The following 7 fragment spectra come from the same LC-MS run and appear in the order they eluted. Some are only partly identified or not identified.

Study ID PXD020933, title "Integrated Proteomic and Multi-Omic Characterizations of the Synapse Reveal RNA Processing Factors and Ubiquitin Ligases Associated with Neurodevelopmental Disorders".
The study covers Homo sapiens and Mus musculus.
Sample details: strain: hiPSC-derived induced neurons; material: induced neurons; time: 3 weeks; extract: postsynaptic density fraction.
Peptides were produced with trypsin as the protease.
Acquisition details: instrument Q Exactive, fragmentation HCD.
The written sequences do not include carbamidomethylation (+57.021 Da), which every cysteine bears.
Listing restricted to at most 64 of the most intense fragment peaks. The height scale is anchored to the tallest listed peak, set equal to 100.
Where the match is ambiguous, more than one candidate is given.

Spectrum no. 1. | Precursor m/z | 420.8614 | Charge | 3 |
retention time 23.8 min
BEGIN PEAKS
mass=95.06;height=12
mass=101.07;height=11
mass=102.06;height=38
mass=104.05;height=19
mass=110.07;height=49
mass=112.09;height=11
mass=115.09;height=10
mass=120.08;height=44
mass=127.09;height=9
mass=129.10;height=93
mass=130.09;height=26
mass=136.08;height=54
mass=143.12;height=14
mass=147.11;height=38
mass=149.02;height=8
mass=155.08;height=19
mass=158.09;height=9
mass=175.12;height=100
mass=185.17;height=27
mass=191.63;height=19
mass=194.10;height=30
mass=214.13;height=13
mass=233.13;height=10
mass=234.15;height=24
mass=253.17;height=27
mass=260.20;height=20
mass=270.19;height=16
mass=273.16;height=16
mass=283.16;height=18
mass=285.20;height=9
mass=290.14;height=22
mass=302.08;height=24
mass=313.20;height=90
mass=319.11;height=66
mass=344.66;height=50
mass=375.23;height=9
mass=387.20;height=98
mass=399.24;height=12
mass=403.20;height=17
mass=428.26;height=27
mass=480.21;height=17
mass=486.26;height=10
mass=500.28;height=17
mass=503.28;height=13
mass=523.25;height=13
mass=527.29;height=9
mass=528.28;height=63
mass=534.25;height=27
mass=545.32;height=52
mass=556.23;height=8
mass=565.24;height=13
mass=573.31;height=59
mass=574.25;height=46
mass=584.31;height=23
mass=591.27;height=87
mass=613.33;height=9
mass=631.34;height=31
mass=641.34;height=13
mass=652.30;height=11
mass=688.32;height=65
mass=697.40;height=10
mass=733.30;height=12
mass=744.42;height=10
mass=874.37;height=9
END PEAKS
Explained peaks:
102.06 imm(E)
112.09 imm(R-NH3)
158.09 y(1)-NH3
175.12 y(1)
194.10 y(3)-H2O^2
344.66 y(6)^2
387.20 y(3)-H2O
534.25 y(4)
574.25 y(5)-NH3
591.27 y(5)
652.30 b(6)-H2O
688.32 y(6)
Putative IDs:
  TEDNLPGEETR, 45%
  (+26)-NVFM(ox)YGCSIK, 15%
The fragments do not clearly separate these candidates.
Measured neutral mass: 1259.562 Da

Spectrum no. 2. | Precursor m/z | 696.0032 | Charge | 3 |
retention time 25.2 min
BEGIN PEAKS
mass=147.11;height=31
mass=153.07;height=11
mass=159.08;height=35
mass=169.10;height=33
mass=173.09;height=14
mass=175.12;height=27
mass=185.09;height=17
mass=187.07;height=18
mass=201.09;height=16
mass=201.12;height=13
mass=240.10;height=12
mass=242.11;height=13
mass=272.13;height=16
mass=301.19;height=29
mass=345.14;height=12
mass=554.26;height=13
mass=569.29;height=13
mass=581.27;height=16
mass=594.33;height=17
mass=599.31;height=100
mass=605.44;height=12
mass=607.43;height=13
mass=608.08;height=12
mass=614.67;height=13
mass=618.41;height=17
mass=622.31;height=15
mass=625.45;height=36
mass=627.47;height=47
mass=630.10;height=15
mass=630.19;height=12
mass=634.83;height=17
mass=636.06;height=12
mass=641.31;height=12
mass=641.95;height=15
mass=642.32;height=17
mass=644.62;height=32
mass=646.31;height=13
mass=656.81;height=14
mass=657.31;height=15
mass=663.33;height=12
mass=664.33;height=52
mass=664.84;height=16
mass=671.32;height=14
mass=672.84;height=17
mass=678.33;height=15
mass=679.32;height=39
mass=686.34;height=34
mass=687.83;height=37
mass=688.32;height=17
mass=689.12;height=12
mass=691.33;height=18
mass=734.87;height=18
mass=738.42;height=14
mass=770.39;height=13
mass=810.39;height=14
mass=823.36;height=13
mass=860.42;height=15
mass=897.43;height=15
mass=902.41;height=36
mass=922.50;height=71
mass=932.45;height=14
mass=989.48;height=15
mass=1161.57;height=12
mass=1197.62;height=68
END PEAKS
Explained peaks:
147.11 y(1)
159.08 a(2)
187.07 b(2)
272.13 int. AEA
301.19 y(3)
345.14 b(4)
599.31 y(12)^2
634.83 y(13)^2
642.32 y(6)
734.87 y(15)^2
770.39 y(16)^2
1197.62 y(12)
Putative IDs:
  GEGTTTAEAAPATGSK(me)PDEPGK, 30%
  GEGTTTAEAAPATGSKPDE(me)PGK, 5%
Too few site-determining ions to place the modification firmly.
Measured neutral mass: 2084.988 Da

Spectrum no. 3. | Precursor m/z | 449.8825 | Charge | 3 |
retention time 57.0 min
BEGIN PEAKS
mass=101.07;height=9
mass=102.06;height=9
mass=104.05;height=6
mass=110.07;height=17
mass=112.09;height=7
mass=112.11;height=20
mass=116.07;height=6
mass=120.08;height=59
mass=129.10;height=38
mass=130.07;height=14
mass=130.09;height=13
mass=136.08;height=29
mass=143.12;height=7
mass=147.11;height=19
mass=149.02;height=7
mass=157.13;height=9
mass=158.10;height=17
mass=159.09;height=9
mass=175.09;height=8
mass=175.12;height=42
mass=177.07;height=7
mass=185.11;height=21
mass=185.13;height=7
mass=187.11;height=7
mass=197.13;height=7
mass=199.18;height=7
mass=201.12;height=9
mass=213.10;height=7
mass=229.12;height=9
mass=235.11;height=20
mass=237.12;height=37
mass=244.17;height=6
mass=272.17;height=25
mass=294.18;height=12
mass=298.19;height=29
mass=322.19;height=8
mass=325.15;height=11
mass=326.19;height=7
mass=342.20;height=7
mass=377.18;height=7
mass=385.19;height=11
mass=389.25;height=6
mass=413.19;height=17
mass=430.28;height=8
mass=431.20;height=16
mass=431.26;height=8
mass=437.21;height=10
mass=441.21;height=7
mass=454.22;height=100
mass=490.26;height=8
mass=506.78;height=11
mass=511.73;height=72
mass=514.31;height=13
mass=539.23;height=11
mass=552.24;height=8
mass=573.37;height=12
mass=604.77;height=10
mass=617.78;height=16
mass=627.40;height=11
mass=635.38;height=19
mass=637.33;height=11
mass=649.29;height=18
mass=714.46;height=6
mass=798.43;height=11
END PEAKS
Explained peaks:
102.06 imm(E)
104.05 imm(M)
112.09 imm(R-NH3)
112.11 a(1)
159.09 imm(W)
175.12 y(1)
298.19 a(2)
326.19 b(2)
441.21 b(3)
454.22 y(7)^2
511.73 y(8)^2
604.77 y(9)^2
Putative IDs:
  (+26)-LWDVREGMCR, 35%
Measured neutral mass: 1346.626 Da

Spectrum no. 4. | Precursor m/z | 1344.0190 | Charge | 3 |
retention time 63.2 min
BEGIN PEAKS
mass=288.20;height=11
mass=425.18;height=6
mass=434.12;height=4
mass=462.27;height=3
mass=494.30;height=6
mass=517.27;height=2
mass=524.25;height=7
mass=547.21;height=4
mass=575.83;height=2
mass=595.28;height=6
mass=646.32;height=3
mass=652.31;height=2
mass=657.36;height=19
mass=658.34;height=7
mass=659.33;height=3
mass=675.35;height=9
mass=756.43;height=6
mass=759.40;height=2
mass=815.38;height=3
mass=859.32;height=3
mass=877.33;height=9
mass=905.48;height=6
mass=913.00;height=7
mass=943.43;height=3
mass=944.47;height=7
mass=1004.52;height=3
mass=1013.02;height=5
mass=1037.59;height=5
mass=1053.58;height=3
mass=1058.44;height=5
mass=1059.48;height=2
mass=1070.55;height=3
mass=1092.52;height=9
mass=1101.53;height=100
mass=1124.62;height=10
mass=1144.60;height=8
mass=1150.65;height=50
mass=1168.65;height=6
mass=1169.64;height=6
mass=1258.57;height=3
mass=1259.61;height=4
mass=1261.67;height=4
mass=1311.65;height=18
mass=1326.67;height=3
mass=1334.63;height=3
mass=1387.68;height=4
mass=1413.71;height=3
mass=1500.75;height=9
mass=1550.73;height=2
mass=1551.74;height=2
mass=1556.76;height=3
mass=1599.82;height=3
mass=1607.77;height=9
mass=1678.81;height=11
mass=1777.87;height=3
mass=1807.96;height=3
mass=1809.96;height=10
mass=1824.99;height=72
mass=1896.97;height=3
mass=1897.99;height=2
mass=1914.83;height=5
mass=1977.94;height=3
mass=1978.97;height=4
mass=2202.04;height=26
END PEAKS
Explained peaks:
815.38 y(14)-NH3^2
944.47 y(8)
1013.02 b(19)-H2O^2
1070.55 b(20)^2
1413.71 y(26)^2
1599.82 b(30)^2
1897.99 y(35)-H2O^2
Putative IDs:
  VDSEEKLSVLTVQDVGLVMPGAIMCSVKPDGVPQLCR selected as M+3, 40%
  LDGYARLVQQTILCYQNPVTGLLSASHEQKDAWVR, 15%
The fragments do not clearly separate these candidates.
Measured neutral mass: 4029.035 Da (M+3 peak)

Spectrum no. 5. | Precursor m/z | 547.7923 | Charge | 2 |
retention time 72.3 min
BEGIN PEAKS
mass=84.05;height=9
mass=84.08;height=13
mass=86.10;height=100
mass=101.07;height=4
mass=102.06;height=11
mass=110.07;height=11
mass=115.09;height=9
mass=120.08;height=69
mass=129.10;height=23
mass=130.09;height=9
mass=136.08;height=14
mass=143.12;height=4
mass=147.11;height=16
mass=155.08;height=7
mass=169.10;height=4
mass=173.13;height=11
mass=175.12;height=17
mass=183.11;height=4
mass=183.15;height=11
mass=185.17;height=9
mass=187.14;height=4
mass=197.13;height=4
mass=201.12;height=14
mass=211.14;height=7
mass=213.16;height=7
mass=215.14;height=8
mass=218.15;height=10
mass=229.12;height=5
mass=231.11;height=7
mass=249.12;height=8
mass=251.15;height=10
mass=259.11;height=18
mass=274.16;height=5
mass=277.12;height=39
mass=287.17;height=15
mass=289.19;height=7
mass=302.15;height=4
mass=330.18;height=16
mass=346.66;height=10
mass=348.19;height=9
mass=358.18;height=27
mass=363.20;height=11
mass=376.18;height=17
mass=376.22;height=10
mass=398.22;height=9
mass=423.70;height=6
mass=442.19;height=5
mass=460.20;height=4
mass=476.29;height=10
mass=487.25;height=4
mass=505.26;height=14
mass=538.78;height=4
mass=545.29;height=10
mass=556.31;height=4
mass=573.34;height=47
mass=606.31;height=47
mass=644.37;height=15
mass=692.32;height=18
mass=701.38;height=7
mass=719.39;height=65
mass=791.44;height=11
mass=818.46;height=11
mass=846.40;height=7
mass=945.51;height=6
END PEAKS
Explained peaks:
84.05 imm(E-H2O)
84.08 imm(K-NH3)
86.10 imm(L/I)
102.06 imm(E)
120.08 imm(F)
129.10 y(1)-H2O
130.09 y(1)-NH3
147.11 y(1)
185.17 int. VL-CO
187.14 int. LT-CO
197.13 int. LT-H2O
201.12 y(2)-NH3
213.16 int. VL
215.14 int. LT
218.15 y(2)
249.12 a(2)
259.11 b(2)-H2O
277.12 b(2)
289.19 y(3)
348.19 a(3)
358.18 b(3)-H2O
376.22 y(4)
487.25 y(5)-H2O
505.26 y(5)
538.78 precursor-H2O^2
606.31 y(6)
701.38 y(7)-H2O
719.39 y(7)
818.46 y(8)
Putative IDs:
  (fo)-FTVLTESAAK, 75%
  FT(fo)VLTESAAK, 10%
Too few site-determining ions to place the modification firmly.
Measured neutral mass: 1093.570 Da

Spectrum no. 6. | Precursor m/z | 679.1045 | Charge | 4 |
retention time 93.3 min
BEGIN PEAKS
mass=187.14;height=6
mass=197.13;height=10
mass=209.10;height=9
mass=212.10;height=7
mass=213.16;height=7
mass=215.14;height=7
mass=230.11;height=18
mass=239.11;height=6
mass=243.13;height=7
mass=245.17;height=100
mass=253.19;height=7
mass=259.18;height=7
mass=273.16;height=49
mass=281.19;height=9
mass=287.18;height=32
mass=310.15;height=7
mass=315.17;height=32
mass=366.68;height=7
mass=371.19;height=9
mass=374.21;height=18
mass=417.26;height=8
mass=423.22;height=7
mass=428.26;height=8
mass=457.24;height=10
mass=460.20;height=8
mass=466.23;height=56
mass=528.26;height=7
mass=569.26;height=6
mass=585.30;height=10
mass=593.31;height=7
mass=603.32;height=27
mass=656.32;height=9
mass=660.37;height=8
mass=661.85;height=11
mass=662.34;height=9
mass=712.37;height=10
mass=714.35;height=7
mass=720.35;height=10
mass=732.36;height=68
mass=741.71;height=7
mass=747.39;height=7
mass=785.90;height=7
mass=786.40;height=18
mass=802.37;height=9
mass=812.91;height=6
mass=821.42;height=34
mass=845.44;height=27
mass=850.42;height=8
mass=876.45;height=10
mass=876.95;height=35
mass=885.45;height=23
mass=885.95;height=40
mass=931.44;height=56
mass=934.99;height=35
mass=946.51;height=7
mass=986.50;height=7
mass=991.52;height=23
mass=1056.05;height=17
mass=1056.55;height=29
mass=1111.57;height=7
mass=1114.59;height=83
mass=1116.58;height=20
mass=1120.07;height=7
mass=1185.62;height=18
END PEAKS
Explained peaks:
187.14 int. TL-CO
197.13 int. TL-H2O
209.10 int. HA
212.10 int. TQ-H2O
213.16 int. LV
215.14 int. TL
230.11 int. TQ
239.11 int. TH
243.13 int. EL
245.17 a(2)
273.16 b(2)
310.15 int. THA
366.68 y(7)^2
371.19 int. QEL
374.21 b(3)
417.26 y(4)
423.22 y(8)^2
457.24 b(4)-H2O
460.20 int. TTQE
585.30 b(5)-H2O
593.31 y(12)^2
603.32 b(5)
661.85 y(13)^2
712.37 y(14)^2
714.35 b(6)-H2O
732.36 b(6)
785.90 y(15)^2
812.91 y(16)-NH3^2
821.42 y(16)^2
845.44 b(7)
876.45 y(17)-H2O^2
876.95 y(17)-NH3^2
885.45 y(17)^2
885.95 y(17)^2 13C
934.99 b(17)^2
991.52 b(18)^2
1056.05 b(19)^2
1056.55 b(19)^2 13C
1111.57 y(21)-NH3^2
1114.59 y(11)
1120.07 y(21)^2
1185.62 y(12)
Putative IDs:
  (+26)-VFTTQELVQAFTHAPATLEADRGGK, 70%
Measured neutral mass: 2712.389 Da

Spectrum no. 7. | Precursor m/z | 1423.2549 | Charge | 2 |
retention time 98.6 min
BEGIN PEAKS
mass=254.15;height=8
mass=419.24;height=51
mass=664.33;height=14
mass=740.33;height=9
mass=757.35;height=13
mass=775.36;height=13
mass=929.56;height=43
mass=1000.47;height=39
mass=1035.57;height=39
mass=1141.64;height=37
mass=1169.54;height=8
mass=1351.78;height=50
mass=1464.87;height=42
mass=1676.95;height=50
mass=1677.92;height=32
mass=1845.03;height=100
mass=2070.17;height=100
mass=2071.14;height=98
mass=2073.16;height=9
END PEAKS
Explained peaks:
254.15 b(3)
419.24 y(3)
757.35 b(7)-H2O
775.36 b(7)
929.56 y(8)
1000.47 b(10)
1035.57 y(20)^2
1141.64 y(10)
1351.78 y(12)
1464.87 y(13)
1676.95 y(15)
1845.03 y(17)
2070.17 y(20)
Putative IDs:
  GPVYTEQPGAPAPDLPLPDGLLQVPFR selected as M+1, 90%
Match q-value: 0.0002
Organism: Homo sapiens
Measured neutral mass: 2844.495 Da (M+1 peak)